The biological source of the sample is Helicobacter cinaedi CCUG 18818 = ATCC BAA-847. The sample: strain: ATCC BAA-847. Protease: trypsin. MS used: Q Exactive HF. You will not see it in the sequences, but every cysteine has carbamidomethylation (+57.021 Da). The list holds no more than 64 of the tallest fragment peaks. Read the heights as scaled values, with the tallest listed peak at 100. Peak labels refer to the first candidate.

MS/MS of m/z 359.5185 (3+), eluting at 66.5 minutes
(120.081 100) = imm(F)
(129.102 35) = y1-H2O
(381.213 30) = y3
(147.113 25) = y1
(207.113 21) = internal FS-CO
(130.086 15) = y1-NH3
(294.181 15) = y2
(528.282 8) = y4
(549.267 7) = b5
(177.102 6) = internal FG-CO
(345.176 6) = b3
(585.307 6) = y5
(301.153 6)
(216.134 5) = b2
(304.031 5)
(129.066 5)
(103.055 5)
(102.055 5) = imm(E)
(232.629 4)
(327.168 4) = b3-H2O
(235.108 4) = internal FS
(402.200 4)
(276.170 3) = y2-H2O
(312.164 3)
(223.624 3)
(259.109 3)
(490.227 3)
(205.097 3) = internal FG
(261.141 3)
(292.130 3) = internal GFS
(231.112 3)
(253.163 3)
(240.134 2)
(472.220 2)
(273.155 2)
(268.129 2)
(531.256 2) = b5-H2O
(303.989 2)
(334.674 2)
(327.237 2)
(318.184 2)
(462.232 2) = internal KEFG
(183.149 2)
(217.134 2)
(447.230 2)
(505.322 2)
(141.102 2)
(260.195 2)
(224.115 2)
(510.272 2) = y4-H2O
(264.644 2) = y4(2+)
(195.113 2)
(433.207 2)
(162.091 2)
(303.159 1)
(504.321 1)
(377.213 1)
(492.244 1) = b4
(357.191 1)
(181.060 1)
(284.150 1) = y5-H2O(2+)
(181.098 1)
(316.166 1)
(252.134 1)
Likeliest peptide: SKEFGFSFK
ID confidence: 99%
Close rivals: nothing close
Formula: C52H73N11O14
Calculated monoisotopic mass: 1075.5338 Da
Intensity explained: 76%
Cleavages seen: 7 of 8
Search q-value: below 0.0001
Measured neutral mass: 1075.534 Da
Stretches of unproven order: S1-K2